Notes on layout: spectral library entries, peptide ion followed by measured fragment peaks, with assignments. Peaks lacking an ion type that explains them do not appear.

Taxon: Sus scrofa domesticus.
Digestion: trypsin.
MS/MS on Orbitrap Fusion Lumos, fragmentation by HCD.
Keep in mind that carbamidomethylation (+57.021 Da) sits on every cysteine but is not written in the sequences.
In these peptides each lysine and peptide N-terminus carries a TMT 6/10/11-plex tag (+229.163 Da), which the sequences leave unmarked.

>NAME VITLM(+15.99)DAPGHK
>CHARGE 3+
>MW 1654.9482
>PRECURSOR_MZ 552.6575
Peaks
110.071:27% "imm(H)"
230.170:100% "intact tag"
257.171:17% "y2++"
285.682:9% "y3++"
301.243:10% "a1"
329.238:11% "b1"
334.208:11% "y4++"
376.276:75% "y1"
442.323:14% "b2"
513.334:12% "y2"
525.360:10% "b3-H2O"
543.371:29% "b3"
570.356:17% "y3"
628.459:6% "a4"
656.454:24% "b4"
667.409:24% "y4"
803.497:6% "b5"
854.518:19% "b6-CH4SO"
Certainty: 99%